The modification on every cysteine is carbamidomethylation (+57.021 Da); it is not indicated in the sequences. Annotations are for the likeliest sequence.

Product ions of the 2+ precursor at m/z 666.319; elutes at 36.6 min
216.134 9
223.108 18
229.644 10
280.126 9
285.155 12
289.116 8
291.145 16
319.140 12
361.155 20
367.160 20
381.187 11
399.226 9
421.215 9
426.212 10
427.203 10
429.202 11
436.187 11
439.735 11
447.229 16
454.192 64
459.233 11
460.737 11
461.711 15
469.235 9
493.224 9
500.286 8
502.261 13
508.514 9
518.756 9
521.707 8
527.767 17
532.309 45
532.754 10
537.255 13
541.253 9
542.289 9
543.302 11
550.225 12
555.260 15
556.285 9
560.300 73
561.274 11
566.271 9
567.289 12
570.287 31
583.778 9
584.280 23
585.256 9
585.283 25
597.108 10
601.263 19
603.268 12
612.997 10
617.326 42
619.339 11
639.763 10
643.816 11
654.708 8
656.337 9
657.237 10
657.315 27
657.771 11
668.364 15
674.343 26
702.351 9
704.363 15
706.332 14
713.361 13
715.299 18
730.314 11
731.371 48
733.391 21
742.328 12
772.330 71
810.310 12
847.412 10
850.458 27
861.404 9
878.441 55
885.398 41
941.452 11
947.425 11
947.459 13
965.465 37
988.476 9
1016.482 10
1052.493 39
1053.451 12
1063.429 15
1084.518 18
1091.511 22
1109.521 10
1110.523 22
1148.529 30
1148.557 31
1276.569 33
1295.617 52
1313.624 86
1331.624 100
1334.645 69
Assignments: 223.108 [y2 +GF] | 280.126 [y3 +G] | 367.160 [y4 +S] | 454.192 [y5 +S] | 601.263 [y6 +F] | 715.299 [y8 +GG] | 772.330 [y9 +G] | 885.398 [y10 +L] | 560.300 [b6] | 617.326 [b7 +G] | 674.343 [b8 +G] | 731.371 [b9 +G] | 878.441 [b10 +F] | 965.465 [b11 +S] | 1052.493 [b12 +S] | 1109.521 [b13 +G] | 555.260 [b13^2] | 583.778 [b14^2 +G] | 436.187 [y5-H2O] | 570.287 [y13-H2O^2] | 285.155 [b3-H2O] | 429.202 [b5-H2O] | 542.289 [b6-H2O] | 656.337 [b8-H2O] | 713.361 [b9-H2O] | 861.404 [b10-NH3] | 947.459 [b11-H2O] | 1091.511 [b13-H2O] | 1148.529 [b14-H2O] | 532.309 [a6] | 657.315 [prec-H2O^2] | 1331.624 [prec] | 216.134 [int(SK)] | 289.116 [int(SSGG)] | 319.140 [int(GGGF)]
Peptide matches:
1. SSKGSLGGGFSSGGF (confidence 99%)
Modified residues: none
Monoisotopic mass: 1330.6153 Da
Protein match: Keratin, type I cytoskeletal 10 (KRT10, P13645)
Position in protein: 38-52
Taxon: Homo sapiens
Precursor neutral mass: 1330.623 Da
Cleavage: one end was not made by the enzyme
Order not shown by the fragments: S1-S5

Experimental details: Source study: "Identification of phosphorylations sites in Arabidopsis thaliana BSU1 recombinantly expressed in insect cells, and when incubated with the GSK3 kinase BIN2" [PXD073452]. Sample origin: Arabidopsis thaliana. Proteolysis: chymotrypsin.